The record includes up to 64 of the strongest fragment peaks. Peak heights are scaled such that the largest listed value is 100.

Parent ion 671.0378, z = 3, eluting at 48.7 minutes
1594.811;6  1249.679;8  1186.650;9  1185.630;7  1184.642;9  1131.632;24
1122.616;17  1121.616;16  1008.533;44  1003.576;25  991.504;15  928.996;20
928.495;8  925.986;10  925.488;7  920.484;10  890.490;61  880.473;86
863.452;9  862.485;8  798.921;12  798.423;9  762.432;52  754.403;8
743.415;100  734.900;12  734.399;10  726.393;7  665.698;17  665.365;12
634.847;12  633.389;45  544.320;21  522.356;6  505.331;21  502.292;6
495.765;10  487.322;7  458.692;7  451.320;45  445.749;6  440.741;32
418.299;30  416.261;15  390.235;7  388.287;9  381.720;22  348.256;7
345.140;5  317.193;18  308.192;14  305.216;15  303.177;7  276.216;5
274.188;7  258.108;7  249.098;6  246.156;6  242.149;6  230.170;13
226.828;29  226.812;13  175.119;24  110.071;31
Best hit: (tmtpro)-LSQEQLQHAQQVAAR
ID confidence: 0.99
Modified residues: a TMTpro tag on the N-terminus; Chemical formula: C79[13C]7H144N26[15N]2O27; Calculated mass: 2010.0931 Da; Precursor mass error: -0.8 ppm; Share of listed intensity explained: 72%; Bonds covered: 13 of 14; Precursor neutral mass: 2010.092 Da; Order not fixed by the main ion series: A9-Q10
Ions assigned:
1594.811;6(?)  1249.679;8(y11)  1186.650;9(?)  1185.630;7(?)  1184.642;9(?)  1131.632;24(b7)
1122.616;17(y10 isotope)  1121.616;16(y10)  1008.533;44(y9)  1003.576;25(b6)  991.504;15(y9-NH3)  928.996;20(?)
928.495;8(?)  925.986;10(?)  925.488;7(?)  920.484;10(?)  890.490;61(b5)  880.473;86(y8)
863.452;9(y8-NH3)  862.485;8(?)  798.921;12(b11^2+ isotope)  798.423;9(b11^2+)  762.432;52(b4)  754.403;8(?)
743.415;100(y7)  734.900;12(b10^2+ isotope)  734.399;10(b10^2+)  726.393;7(y7-NH3)  665.698;17(prec-NH3^3+ isotope)  665.365;12(prec-NH3^3+)
634.847;12(b8^2+)  633.389;45(b3)  544.320;21(y5)  522.356;6(?)  505.331;21(b2)  502.292;6(?)
495.765;10(?)  487.322;7(b2-H2O)  458.692;7(?)  451.320;45(?)  445.749;6(?)  440.741;32(y8^2+)
418.299;30(b1)  416.261;15(y4)  390.235;7(?)  388.287;9(?)  381.720;22(?)  348.256;7(?)
345.140;5(internal SQE)  317.193;18(y3)  308.192;14(?)  305.216;15(tag ion)  303.177;7(?)  276.216;5(?)
274.188;7(?)  258.108;7(internal QE)  249.098;6(?)  246.156;6(y2)  242.149;6(internal QL)  230.170;13(?)
226.828;29(?)  226.812;13(?)  175.119;24(y1)  110.071;31(immonium H)

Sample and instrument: Digestion: trypsin. Instrument: Orbitrap Fusion Lumos.